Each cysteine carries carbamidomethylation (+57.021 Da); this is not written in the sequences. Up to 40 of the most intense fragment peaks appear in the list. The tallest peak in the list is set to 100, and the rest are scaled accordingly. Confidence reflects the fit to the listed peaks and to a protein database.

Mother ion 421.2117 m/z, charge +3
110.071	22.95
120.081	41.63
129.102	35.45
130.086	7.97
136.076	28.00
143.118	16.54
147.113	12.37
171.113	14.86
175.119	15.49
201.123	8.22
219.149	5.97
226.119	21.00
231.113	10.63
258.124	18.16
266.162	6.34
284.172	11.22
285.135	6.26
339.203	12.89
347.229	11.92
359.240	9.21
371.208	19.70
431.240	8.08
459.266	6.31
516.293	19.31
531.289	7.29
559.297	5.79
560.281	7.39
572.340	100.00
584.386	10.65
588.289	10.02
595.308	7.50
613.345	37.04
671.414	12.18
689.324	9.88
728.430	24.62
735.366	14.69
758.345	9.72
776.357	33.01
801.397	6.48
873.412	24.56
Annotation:
  147.113 y1 +K
  284.172 y2 +H
  431.240 y3 +F
  560.281 y4 +E
  689.324 y5 +E
  776.357 y6 +S
  873.412 y7 +P
  129.102 y1-18
  130.086 y1-17
  266.162 y2-18
  758.345 y6-18
  258.124 b2-18
  371.208 b3-18
  110.071 immonium H
  120.081 immonium F
Sequences that fit:
1. QFIPSEEFHK | 99%
Modifications: none | Formula: C59H84N14O17 | Calculated monoisotopic mass: 1260.6139 Da | Precursor error: -0.5 ppm | Cleavages seen: 7 of 9 | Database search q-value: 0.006 | Neutral mass: 1260.613 Da | Order not shown by the fragments: Q1-I3

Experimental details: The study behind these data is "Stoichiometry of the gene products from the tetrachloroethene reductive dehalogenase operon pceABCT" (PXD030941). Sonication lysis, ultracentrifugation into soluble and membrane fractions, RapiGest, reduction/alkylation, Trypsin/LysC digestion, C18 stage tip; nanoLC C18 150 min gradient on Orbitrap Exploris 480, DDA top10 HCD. Digest: trypsin. Spectrometer: Orbitrap Exploris 480.